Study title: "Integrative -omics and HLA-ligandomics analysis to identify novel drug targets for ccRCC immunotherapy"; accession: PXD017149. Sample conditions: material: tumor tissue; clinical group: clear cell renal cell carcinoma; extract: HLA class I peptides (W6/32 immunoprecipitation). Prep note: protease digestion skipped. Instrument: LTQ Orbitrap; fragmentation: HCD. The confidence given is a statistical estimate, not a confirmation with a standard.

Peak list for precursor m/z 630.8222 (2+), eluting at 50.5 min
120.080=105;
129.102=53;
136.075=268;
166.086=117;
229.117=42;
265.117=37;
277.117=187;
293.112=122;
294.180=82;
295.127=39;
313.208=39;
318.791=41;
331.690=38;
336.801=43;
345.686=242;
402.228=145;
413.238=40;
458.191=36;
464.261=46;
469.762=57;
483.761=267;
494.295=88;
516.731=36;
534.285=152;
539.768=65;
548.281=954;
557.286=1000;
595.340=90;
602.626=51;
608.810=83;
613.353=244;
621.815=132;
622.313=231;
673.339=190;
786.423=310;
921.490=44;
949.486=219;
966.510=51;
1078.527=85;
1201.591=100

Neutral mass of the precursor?
By the relation M = (m/z − 1.00728) × 2, M is 1259.630 Da.

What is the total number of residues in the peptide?
9 amino acid residues.

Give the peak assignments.
imm. F = 120.08, imm. Y = 136.08, y1 = 166.09, internal YE-CO = 265.12, y2-H2O = 277.12, internal YE = 293.11, y2 = 295.13, b2 = 313.21, b5^2+ = 345.69, b6^2+ = 402.23, y3 = 458.19, b7^2+ = 483.76, b8-NH3^2+ = 539.77, b8^2+ = 548.28, parent-H2O^2+ = 621.82, parent-NH3^2+ = 622.31, b5-NH3 = 673.34, b6-NH3 = 786.42, b7-NH3 = 949.49, b7 = 966.51, b8-NH3 = 1078.53

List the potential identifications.
RRFTEIYEF
Confidence in the match: 0.99

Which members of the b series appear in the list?
b2, b5, b6, b7 and b8.